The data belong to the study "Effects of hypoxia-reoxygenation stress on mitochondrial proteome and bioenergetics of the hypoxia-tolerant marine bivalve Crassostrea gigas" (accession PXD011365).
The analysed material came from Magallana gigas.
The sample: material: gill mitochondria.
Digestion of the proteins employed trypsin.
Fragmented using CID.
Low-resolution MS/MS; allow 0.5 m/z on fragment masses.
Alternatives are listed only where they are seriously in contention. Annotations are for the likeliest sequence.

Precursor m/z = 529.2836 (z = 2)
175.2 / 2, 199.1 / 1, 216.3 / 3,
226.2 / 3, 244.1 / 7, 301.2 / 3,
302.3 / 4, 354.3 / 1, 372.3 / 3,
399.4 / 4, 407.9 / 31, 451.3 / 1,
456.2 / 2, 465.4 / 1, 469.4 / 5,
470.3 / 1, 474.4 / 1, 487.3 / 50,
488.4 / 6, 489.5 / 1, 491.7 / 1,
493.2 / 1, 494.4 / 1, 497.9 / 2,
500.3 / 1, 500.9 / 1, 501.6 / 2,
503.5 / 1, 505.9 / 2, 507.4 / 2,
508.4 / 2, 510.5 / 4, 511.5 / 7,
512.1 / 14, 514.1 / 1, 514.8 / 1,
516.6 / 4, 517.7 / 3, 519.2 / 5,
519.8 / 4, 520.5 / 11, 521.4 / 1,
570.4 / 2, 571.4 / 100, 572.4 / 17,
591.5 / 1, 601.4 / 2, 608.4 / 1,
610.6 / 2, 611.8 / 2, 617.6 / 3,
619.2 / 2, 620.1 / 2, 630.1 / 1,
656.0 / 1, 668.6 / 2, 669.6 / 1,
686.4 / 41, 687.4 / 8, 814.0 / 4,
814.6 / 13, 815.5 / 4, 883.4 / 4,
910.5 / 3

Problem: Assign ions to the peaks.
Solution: a2 = 216.3 | b2-H2O = 226.2 | b2 = 244.1 | b3 = 372.3 | y6²⁺ = 407.9 | b4-H2O = 469.4 | b4 = 487.3 | b4 M+1 = 488.4 | prec-H2O²⁺ = 520.5 | y4 = 571.4 | y4 M+1 = 572.4 | y5 = 686.4 | y5 M+1 = 687.4 | y6 = 814.6 | y6 M+1 = 815.5 | b7 = 883.4

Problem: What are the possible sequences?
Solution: GWKDPWIR
Probability correct: 99%